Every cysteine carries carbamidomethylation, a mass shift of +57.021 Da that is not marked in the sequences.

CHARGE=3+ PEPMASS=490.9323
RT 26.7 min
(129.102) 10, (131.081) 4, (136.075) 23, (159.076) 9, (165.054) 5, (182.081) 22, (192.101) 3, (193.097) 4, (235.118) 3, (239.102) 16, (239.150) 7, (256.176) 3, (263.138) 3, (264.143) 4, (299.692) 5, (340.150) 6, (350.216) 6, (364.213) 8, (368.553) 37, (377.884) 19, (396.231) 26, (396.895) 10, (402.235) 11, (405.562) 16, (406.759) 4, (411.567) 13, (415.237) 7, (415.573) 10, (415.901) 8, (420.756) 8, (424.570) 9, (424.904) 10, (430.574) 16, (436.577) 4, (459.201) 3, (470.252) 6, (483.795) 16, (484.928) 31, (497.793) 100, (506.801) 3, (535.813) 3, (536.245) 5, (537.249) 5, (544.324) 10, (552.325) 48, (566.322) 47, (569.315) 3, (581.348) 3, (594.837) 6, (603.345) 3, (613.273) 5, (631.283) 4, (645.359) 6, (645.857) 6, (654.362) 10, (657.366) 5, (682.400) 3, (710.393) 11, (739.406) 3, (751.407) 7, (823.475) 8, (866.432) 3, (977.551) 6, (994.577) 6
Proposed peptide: VRVSRELPGHTGY (prob. 99%)
Monoisotopic mass: 1469.7739 Da
Mass error: +0.8 ppm
Matched intensity: 48%
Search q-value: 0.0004
Order taken from the database: V1-R2, V3-R5, P8-G9
Peak labels:
y1: 182.081
y2: 239.102
y3: 340.150
y6: 631.283
b2: 256.176
b5++: 299.692
b6++: 364.213
b7++: 420.756
b9: 994.577
b9++: 497.793
b10++: 566.322
b12++: 645.359
y4-H2O: 459.201
y6-H2O: 613.273
b2-NH3: 239.150
b5-NH3: 581.348
b6-NH3: 710.393
b7-NH3: 823.475
b9-NH3: 977.551
parent-H2O+++: 484.928
int(TG-CO): 131.081
int(TG): 159.076
immonium Y: 136.075
b12++ M+1: 645.857

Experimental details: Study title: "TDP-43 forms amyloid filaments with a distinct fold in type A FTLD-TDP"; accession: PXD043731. The sample was obtained from Homo sapiens. Enzyme used for proteolysis: chymotrypsin. Mass spectrometer Orbitrap Eclipse, fragmentation HCD.